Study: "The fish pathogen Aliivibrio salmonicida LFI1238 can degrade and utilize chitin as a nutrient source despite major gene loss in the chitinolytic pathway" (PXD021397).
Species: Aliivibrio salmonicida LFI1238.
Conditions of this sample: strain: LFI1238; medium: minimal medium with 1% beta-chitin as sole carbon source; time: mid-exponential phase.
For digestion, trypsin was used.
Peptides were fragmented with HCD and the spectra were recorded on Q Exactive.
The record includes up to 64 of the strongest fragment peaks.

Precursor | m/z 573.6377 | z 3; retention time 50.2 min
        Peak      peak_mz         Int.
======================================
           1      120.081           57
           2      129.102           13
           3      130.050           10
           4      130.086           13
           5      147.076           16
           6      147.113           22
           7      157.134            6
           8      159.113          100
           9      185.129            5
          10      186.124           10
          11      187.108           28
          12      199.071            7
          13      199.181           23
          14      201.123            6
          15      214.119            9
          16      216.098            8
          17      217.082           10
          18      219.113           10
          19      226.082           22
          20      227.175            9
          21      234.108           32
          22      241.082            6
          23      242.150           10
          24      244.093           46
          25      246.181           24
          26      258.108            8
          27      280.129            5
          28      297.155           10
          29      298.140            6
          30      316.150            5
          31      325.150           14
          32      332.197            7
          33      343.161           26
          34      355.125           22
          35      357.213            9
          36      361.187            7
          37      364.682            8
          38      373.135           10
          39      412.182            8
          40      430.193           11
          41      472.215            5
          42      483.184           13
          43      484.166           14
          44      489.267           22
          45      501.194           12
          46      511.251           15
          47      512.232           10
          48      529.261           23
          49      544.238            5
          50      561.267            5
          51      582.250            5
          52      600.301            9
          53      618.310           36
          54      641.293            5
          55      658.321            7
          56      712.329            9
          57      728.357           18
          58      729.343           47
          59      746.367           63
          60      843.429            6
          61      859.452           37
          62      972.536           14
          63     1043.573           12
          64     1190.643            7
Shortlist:
1. SVENVFALIQENEVK	99%
Calculated mass: 1717.8887 Da; Mass error: +1.5 ppm; Bonds covered: 12 of 14; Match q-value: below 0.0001; Source protein: Glutamine synthetase (glnA, B6EGQ9); Protein positions: 2-16; Residues whose order the peaks leave open: S1-V2, N12-E13
Matched peaks:
120.08: imm F
129.10: y1-H2O
130.09: y1-NH3
147.11: y1
157.13: int. AL-CO
159.11: a2
185.13: int. AL
186.12: int. NV-CO
187.11: b2
199.18: int. LI-CO
214.12: int. NV
216.10: int. EN-CO
219.11: int. FA
226.08: int. EN-H2O
227.18: int. LI
242.15: int. IQ
244.09: int. EN
246.18: y2
258.11: int. QE
298.14: b3-H2O
316.15: b3
325.15: int. VEN-H2O
332.20: int. FAL
343.16: int. VEN
355.13: int. ENE-H2O
357.21: y3-H2O
361.19: int. NVF
364.68: y6-H2O++
373.14: int. ENE
412.18: b4-H2O
430.19: b4
489.27: y4
501.19: int. QENE
511.25: b5-H2O
512.23: b5-NH3
529.26: b5
600.30: y5-H2O
618.31: y5
658.32: b6-H2O
728.36: y6-H2O
746.37: y6
843.43: b8-NH3
859.45: y7
972.54: y8
1043.57: y9
1190.64: y10